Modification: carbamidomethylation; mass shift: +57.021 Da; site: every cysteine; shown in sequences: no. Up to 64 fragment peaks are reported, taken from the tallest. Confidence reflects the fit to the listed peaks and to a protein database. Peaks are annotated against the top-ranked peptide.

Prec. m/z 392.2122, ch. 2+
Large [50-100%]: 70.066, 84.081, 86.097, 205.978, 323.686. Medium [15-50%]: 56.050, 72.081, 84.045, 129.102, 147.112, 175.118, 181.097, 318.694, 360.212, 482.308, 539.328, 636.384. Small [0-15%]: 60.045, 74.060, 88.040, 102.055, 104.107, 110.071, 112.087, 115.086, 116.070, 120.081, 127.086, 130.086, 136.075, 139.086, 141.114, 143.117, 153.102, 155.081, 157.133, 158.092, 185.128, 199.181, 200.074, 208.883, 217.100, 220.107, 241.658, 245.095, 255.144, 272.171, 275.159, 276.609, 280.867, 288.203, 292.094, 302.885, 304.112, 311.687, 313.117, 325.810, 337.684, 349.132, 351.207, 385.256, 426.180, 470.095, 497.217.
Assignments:
70.066 imm(P)
86.097 imm(L/I)
112.087 imm(R-17)
158.092 y(1)-17
175.118 y(1)
181.097 b(2)-64
217.100 a(2)
241.658 y(4)(2+)
245.095 b(2)
255.144 y(2)-17
272.171 y(2)
318.694 y(6)(2+)
360.212 prec-64(2+)
385.256 y(3)
482.308 y(4)
539.328 y(5)
636.384 y(6)
Candidate: M(ox)PGPLPR [99%]
Elemental formula: C34H58N10O9S | Theoretical neutral mass: 782.4109 Da | Error: -1.3 ppm | Share of listed intensity explained: 38% | Bonds covered: 6 of 6 | From protein: Fibromodulin (Fmod, P50608) | Location: 170-176 | Order taken from the database: none

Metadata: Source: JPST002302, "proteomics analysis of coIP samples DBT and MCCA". The sample was obtained from Mus musculus. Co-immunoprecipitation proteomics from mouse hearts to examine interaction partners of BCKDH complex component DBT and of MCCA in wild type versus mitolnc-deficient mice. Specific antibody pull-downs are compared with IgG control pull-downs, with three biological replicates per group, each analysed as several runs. The sample: genotype: wild type; treatment: IgG control pull-down. Proteins were proteolysed with trypsin. Note that the data were acquired on Q Exactive with HCD fragmentation.